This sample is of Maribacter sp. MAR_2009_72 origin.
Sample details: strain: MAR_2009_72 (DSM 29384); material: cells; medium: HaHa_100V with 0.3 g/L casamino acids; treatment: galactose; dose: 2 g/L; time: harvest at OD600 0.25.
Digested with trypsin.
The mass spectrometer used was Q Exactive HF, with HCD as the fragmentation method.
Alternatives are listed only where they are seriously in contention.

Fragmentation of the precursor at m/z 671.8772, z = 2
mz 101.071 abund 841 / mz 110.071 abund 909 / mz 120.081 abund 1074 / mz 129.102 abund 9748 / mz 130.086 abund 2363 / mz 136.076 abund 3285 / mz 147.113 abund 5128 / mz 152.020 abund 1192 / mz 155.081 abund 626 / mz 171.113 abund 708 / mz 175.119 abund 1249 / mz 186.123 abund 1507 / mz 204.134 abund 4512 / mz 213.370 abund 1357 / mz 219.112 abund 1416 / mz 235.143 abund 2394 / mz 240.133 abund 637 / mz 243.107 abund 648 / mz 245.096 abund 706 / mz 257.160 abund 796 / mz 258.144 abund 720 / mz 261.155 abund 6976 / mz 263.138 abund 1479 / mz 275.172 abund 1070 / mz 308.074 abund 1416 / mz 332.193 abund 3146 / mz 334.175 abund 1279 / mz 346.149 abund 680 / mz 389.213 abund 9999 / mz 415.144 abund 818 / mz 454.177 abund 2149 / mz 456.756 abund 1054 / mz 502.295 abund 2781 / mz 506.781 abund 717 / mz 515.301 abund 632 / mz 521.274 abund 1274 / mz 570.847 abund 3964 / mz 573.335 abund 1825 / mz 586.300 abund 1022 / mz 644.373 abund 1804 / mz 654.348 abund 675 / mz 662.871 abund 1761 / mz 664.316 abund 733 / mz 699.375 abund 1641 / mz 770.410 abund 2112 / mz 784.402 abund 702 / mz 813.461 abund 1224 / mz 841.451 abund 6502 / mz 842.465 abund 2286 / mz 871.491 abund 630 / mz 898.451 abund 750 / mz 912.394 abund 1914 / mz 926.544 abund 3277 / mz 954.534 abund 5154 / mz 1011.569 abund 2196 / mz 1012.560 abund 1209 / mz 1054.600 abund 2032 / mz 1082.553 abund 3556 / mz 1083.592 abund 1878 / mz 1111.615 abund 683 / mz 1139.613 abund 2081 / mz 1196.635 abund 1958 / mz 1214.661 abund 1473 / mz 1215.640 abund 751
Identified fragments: 147.113 is y1+, 204.134 is y2+, 261.155 is y3+, 332.193 is y4+, 389.213 is y5+, 502.295 is y6+, 573.335 is y7+, 644.373 is y8+, 871.491 is y10+, 570.847 is y12++, 586.300 is b5+, 699.375 is b6+, 770.410 is b7+, 841.451 is b8+, 954.534 is b9+, 1011.569 is b10+, 1139.613 is b12+, 1196.635 is b13+, 129.102 is y1-H2O+, 130.086 is y1-NH3+, 186.123 is y2-H2O+, 813.461 is a8+, 926.544 is a9+, 1111.615 is a12+, 662.871 is precursor-H2O++, 171.113 is IG internal, 243.107 is GAGG internal
Best match: SDRLNIAAIGAGGK
Match confidence: 70%
Not ruled out: SDRLNLAAIGAGGK (confidence 30%)
The sequence fits with Ile and with Leu.
Measured neutral mass: 1341.740 Da